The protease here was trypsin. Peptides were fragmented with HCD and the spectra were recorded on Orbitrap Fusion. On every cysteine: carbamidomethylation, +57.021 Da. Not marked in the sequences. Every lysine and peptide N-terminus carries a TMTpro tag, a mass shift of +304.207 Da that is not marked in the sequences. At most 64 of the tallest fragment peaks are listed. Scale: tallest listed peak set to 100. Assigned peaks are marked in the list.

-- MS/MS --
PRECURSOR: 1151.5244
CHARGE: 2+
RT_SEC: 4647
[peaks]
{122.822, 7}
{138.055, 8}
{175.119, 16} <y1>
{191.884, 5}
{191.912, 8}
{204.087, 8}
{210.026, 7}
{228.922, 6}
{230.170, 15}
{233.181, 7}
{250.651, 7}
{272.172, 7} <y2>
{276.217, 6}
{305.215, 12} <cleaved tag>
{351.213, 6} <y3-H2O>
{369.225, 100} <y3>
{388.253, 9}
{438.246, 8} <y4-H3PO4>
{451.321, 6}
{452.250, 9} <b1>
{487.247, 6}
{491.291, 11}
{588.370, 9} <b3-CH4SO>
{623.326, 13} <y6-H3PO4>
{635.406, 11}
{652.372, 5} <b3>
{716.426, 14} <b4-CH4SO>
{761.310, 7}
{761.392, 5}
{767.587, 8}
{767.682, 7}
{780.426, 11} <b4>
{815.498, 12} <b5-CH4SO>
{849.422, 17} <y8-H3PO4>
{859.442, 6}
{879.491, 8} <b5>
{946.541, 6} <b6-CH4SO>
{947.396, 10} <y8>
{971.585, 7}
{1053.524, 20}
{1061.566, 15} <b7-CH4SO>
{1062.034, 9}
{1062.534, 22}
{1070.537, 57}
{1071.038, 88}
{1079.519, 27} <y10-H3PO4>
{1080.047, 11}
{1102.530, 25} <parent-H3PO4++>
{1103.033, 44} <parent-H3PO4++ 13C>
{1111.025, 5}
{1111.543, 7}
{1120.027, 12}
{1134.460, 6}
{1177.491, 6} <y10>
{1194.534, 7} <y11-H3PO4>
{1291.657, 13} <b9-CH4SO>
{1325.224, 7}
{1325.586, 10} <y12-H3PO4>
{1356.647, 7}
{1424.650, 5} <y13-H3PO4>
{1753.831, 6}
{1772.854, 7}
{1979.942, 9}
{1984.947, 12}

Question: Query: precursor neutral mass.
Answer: The calculation (m/z − 1.00728) × 2 returns 2301.034 Da.

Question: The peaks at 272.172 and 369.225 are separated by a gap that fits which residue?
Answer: gap=97.053; residue=proline (P); residue mass=97.053

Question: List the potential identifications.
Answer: M(+15.99)SLQVMDTEPEGQS(+79.97)PPR
Certainty: high, 99%
Next best: nothing close

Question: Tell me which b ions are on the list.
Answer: b1, b3, b4 and b5.

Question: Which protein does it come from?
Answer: Phospholipid phosphatase-related protein type 4 (Plppr4, Q7TME0), residues 461 to 477.